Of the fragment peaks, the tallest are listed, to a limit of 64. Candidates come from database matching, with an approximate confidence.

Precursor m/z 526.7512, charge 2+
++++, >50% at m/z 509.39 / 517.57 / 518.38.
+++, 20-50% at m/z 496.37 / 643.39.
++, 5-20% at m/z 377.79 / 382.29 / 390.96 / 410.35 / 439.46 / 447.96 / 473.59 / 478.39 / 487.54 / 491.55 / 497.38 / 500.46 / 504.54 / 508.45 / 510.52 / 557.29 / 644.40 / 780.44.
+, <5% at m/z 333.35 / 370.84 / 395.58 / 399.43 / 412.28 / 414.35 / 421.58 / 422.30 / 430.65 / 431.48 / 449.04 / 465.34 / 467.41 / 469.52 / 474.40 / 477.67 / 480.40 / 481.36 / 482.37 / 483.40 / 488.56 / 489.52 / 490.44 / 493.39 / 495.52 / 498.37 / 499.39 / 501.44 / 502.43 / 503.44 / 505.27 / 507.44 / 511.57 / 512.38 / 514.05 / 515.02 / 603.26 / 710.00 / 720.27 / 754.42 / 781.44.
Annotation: y(4) (496.37), y(5) (643.39), y(6) (780.44), y(6)++ (390.96), y(7)++ (447.96), b(5) (557.29), b(6) (720.27), y(4)-H2O (478.39), prec-H2O++ (517.57), y(4) 13C (497.38), y(5) 13C (644.40), y(6) 13C (781.44)
Sequence: GTNHFYTGR [99%]
PTMs: none
Elemental formula: C46H65N15O14
Calculated monoisotopic mass: 1051.4835 Da
Precursor error: +4.1 ppm
Matched intensity: 39%
Precursor neutral mass: 1051.488 Da

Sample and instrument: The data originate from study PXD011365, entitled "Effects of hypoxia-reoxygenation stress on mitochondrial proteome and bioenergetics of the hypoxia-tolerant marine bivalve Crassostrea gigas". Sample from Magallana gigas. Sample details: material: gill mitochondria; extract: phosphoprotein-enriched mitochondrial proteins. Protease for the digest: trypsin. The fragment scans are low resolution (about ±0.5 m/z).